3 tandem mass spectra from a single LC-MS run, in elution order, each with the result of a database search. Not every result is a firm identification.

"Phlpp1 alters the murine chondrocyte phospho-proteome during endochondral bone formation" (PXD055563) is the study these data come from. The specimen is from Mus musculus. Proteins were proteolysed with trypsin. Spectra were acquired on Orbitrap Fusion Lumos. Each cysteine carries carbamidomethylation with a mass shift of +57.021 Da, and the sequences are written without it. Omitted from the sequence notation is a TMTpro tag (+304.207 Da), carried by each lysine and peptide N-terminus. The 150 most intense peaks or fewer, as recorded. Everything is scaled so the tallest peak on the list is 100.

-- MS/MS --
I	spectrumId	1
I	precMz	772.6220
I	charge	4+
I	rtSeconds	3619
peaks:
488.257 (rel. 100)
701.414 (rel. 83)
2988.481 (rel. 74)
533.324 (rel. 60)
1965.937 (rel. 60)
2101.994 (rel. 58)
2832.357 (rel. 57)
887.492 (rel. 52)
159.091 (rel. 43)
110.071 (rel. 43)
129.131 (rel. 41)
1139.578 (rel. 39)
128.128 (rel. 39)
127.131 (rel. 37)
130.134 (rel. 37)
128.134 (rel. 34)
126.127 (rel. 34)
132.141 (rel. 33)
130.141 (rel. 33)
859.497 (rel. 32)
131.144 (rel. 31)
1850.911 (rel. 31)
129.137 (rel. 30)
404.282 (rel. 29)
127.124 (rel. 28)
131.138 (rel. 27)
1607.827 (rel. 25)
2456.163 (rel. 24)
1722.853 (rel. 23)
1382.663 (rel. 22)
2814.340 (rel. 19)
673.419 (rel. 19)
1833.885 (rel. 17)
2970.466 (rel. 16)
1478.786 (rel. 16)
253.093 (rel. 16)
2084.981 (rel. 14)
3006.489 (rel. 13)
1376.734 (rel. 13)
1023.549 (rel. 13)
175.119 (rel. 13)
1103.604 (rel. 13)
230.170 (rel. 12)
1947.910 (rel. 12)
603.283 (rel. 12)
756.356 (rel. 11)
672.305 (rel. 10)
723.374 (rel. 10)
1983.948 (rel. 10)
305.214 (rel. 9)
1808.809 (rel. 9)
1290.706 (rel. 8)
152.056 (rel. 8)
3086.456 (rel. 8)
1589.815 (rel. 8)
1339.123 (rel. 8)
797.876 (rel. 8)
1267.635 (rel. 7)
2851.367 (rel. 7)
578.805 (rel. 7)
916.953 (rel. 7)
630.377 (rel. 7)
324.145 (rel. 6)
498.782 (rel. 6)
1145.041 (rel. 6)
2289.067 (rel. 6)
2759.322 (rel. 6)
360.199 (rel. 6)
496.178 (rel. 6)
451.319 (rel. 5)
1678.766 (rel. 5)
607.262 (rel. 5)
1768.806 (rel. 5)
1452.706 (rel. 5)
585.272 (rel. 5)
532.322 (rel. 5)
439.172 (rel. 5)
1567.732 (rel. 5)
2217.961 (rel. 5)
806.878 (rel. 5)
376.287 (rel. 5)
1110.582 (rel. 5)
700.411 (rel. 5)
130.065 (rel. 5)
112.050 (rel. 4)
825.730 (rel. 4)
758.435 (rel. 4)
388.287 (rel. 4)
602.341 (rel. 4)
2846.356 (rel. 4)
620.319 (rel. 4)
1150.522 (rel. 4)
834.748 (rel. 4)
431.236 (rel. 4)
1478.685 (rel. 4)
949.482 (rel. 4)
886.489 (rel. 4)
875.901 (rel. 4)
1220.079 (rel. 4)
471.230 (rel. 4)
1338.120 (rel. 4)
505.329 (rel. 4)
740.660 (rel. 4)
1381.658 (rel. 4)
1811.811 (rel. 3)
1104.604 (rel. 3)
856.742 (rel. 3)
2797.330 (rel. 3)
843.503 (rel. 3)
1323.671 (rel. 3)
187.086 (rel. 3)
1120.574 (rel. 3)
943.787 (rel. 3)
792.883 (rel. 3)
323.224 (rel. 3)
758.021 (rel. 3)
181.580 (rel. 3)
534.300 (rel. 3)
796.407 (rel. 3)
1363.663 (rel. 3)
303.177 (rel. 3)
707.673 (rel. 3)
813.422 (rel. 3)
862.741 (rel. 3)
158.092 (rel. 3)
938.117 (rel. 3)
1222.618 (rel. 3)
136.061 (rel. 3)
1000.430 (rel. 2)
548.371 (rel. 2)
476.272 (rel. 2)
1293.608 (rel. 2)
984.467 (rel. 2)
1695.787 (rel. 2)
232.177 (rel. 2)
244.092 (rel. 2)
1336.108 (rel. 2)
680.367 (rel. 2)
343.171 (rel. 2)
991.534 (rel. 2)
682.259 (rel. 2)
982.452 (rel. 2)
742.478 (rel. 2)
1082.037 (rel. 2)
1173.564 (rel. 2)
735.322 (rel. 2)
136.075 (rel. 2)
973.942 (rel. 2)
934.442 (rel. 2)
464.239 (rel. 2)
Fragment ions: y1 = 175.119, y3 = 303.177, y4 = 360.199, y5 = 431.236, y6 = 488.257, y7 = 603.283, b1 = 404.282, b2 = 533.324, b3 = 630.377, b4 = 701.414, b5 = 887.492, b7 = 1139.578, b8 = 1267.635, b9 = 1382.663, b10²⁺ = 756.356, b11²⁺ = 806.878, y1-NH3 = 158.092, y4-NH3 = 343.171, y6-NH3 = 471.230, y7-H2O = 585.272, y8-H3PO4 = 672.305, y10-H3PO4²⁺ = 602.341, y11-H3PO4 = 1290.706, y13-H3PO4 = 1478.786, y14-H3PO4 = 1607.827, y15-H3PO4 = 1722.853, y16-H3PO4 = 1850.911, y17-H3PO4 = 1965.937, y19-H3PO4 = 2289.067, y19-H3PO4²⁺ = 1145.041, y22-H3PO4²⁺ = 1293.608, b11-H2O²⁺ = 797.876, b13-H2O = 1768.806, b14-H2O²⁺ = 934.442, a1 = 376.287, a2 = 505.329, a4 = 673.419, a5 = 859.497, internal DQ = 244.092, internal HD = 253.093, internal WH = 324.145, internal WHD = 439.172, internal HDQD = 496.178, internal PAWHD = 607.262, internal PAWHDQ = 735.322, H immonium = 110.071, W immonium = 159.091, tag ion = 305.214, tag reporter = 126.127, tag reporter = 127.124, tag reporter = 127.131, tag reporter = 128.128, tag reporter = 128.134, tag reporter = 129.131, tag reporter = 129.137, tag reporter = 130.134, tag reporter = 130.141, tag reporter = 131.138, tag reporter = 131.144, tag reporter = 132.141
Proposed peptide: VEPAWHDQDETSSVKS(ph)DGAGGAR
Match probability: 98%
Protein match: La-related protein 1 (Larp1, Q6ZQ58)
Precursor neutral mass: 3086.459 Da

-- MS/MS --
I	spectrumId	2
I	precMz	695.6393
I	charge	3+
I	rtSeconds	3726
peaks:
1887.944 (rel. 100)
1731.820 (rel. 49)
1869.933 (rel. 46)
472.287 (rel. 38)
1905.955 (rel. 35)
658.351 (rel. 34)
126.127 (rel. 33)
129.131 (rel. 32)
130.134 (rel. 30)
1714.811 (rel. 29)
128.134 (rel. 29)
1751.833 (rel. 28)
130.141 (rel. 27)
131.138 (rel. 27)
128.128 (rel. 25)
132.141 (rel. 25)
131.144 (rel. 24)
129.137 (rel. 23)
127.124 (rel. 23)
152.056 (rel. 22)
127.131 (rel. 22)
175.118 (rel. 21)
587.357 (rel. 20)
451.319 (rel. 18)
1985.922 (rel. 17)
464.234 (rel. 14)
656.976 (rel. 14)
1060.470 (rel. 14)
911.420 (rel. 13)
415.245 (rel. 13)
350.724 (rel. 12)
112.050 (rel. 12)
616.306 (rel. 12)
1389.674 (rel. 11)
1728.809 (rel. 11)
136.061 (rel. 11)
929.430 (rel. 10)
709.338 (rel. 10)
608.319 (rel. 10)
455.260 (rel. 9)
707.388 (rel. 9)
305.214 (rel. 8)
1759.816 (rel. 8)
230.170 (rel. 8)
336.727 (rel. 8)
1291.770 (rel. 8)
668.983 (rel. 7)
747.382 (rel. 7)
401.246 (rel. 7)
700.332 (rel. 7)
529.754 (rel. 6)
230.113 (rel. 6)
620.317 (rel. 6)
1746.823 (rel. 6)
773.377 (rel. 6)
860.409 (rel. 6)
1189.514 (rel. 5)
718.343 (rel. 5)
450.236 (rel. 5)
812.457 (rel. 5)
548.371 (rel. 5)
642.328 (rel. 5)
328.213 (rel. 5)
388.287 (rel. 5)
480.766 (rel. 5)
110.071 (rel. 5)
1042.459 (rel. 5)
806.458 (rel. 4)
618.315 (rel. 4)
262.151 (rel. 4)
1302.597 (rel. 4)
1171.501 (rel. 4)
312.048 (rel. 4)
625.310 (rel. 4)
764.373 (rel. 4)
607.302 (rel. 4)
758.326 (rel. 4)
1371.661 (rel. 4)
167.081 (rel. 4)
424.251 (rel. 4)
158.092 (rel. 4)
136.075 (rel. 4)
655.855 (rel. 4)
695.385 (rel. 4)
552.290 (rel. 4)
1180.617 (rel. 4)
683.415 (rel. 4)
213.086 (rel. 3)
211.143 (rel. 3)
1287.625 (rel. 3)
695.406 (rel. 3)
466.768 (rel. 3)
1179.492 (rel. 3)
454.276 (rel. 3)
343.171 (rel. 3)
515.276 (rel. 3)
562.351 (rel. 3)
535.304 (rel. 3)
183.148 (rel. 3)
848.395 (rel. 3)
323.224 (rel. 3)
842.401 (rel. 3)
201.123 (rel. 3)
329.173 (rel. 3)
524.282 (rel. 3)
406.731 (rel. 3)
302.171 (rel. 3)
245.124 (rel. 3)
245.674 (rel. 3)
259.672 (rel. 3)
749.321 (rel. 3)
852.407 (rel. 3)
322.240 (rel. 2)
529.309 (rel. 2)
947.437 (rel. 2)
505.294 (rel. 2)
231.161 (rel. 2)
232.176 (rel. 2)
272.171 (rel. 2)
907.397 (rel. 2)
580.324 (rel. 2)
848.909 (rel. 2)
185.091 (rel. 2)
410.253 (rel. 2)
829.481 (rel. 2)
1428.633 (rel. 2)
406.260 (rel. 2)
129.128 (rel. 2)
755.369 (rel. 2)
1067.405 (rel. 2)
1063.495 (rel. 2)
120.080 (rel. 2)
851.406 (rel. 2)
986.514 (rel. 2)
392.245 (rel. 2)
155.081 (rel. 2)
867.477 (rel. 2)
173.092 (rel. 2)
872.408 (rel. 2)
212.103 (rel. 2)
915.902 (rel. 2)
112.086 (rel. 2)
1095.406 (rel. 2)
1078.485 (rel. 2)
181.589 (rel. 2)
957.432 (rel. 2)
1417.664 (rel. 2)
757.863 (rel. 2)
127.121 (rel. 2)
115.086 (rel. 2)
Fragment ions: y1 = 175.118, y2 = 262.151, y4 = 472.287, y6 = 658.351, y7 = 773.377, y8 = 860.409, b1²⁺ = 231.161, b2²⁺ = 259.672, b3²⁺ = 343.171, b5²⁺ = 464.234, b6²⁺ = 529.754, y1-NH3 = 158.092, y2-NH3 = 245.124, y4-H2O = 454.276, y4-NH3 = 455.260, y7-H2O = 755.369, y8-H2O = 842.401, y9-H3PO4 = 929.430, y10-H3PO4 = 1060.470, y11-H3PO4 = 1189.514, y12-H3PO4 = 1302.597, b3-H3PO4 = 587.357, b4-H3PO4²⁺ = 350.724, b5-H3PO4 = 829.481, b5-H3PO4²⁺ = 415.245, b6-H3PO4²⁺ = 480.766, b11-H3PO4²⁺ = 758.326, R-NH3 immonium = 112.086, tag ion = 305.214, tag reporter = 126.127, tag reporter = 127.121, tag reporter = 127.124, tag reporter = 127.131, tag reporter = 128.128, tag reporter = 128.134, tag reporter = 129.128, tag reporter = 129.131, tag reporter = 129.137, tag reporter = 130.134, tag reporter = 130.141, tag reporter = 131.138, tag reporter = 131.144, tag reporter = 132.141
Proposed peptide: RGS(ph)LEMS(ph)SDGEPLSR
Match probability: 65%
Next best: RGS(ph)LEMSS(ph)DGEPLSR (confidence 35%)
Protein match: Zinc finger protein AEBP2 (Aebp2, Q9Z248)
Precursor neutral mass: 2083.896 Da

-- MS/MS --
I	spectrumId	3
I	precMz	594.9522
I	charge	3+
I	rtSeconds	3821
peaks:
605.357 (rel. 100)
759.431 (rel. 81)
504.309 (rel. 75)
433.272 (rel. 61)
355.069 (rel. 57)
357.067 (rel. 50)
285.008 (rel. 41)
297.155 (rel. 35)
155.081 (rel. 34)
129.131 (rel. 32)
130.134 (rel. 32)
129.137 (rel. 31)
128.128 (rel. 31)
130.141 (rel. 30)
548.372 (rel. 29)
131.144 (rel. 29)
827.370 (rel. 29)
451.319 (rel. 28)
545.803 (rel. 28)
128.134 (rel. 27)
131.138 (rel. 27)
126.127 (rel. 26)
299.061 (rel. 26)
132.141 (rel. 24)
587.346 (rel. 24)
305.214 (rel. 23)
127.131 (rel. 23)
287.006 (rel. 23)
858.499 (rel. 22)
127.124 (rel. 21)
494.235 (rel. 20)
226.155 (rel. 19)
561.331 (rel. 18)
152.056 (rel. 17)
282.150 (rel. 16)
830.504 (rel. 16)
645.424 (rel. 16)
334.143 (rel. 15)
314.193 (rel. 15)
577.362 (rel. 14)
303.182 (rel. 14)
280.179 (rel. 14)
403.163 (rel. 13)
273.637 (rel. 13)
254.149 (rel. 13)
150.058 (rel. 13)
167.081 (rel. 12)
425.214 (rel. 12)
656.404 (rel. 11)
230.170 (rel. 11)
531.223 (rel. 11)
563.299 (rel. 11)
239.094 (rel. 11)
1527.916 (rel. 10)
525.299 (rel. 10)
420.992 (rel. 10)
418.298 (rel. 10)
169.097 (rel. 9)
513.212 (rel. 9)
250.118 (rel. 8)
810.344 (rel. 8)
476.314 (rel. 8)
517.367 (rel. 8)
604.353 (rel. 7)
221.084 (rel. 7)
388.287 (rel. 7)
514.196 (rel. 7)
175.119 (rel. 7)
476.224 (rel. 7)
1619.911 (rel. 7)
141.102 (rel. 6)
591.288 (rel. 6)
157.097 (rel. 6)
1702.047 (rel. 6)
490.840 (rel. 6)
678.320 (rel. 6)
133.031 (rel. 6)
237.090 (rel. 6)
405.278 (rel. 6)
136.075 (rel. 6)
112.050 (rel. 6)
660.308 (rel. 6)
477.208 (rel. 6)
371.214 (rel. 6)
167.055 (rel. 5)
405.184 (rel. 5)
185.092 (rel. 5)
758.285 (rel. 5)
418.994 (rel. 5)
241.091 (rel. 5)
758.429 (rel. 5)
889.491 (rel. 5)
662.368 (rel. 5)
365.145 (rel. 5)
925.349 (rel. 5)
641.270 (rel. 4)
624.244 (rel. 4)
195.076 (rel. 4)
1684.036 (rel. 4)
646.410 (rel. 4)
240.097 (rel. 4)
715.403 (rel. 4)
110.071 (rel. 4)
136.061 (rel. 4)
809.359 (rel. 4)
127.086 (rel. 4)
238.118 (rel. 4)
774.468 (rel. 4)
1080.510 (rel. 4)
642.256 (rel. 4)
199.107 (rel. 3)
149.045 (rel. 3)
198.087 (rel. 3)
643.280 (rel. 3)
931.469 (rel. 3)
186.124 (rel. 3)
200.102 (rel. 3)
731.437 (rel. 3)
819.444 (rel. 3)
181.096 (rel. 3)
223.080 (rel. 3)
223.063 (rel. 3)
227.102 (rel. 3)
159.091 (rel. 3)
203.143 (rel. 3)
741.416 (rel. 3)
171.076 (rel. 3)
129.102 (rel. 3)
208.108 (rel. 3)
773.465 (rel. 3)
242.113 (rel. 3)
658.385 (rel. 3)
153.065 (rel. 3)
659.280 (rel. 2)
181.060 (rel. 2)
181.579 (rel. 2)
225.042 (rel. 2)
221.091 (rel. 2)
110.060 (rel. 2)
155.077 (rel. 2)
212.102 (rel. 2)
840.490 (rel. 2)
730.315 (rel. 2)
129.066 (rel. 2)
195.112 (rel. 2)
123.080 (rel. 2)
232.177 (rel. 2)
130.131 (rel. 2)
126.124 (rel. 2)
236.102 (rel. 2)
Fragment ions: y1 = 150.058, y2 = 237.090, y3 = 334.143, y8 = 925.349, b1 = 433.272, b2 = 504.309, b3 = 605.357, b5 = 759.431, b6 = 858.499, y4-H3PO4 = 403.163, y5-H3PO4 = 531.223, y6-H3PO4 = 659.280, y7-H3PO4 = 730.315, y8-H3PO4 = 827.370, y11-H3PO4 = 1080.510, b3-H2O = 587.346, b5-H2O = 741.416, b6-H2O = 840.490, a1 = 405.278, a2 = 476.314, a3 = 577.362, a5 = 731.437, a6 = 830.504, internal PGV = 254.149, internal PAQ = 297.155, internal PAQQ = 425.214, tag ion = 305.214, tag reporter = 126.124, tag reporter = 126.127, tag reporter = 127.124, tag reporter = 127.131, tag reporter = 128.128, tag reporter = 128.134, tag reporter = 129.131, tag reporter = 129.137, tag reporter = 130.131, tag reporter = 130.134, tag reporter = 130.141, tag reporter = 131.138, tag reporter = 131.144, tag reporter = 132.141
Proposed peptide: QATPGVPAQQS(ph)PSM
Match probability: 99%
Protein match: Lysine-specific histone demethylase 1A (Kdm1a, Q6ZQ88)
Precursor neutral mass: 1781.835 Da